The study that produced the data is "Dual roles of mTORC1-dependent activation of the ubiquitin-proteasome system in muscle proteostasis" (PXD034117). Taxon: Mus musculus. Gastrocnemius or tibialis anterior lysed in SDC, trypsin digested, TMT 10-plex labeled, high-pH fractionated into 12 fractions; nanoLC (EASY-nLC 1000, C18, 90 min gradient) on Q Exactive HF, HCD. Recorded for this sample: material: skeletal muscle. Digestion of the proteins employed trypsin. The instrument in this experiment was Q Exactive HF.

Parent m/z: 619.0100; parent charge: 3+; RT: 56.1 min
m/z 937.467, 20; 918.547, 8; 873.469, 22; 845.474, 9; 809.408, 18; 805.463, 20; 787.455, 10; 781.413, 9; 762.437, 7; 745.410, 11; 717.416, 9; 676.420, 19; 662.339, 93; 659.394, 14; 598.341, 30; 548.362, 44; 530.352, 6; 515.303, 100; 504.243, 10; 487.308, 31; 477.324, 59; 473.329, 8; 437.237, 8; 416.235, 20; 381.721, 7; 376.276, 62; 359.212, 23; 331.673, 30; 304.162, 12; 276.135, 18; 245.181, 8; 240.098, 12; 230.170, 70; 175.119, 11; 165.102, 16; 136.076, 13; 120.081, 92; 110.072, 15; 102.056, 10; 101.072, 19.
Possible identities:
* (tmt)-EGVM(ox)FQIEQATK(tmt)	99%
Formula: C76[13C]8H137N17[15N]2O25S
Theoretical neutral mass: 1853.9963 Da
Precursor mass error: +6.4 ppm
Share of listed intensity explained: 83%
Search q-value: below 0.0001
Residues whose order the peaks leave open: none
Identified fragments:
376.276,y1
477.324,y2
548.362,y3
676.420,y4
805.463,y5
918.547,y6
359.212,b1
416.235,b2
515.303,b3
662.339,b4
809.408,b5
937.467,b6
530.352,y3-H2O
659.394,y4-NH3
787.455,y5-H2O
598.341,b4-CH4SO
745.410,b5-CH4SO
873.469,b6-CH4SO
487.308,a3
781.413,a5
276.135,FQ internal
101.072,Q immonium
102.056,E immonium
120.081,F immonium
230.170,intact tag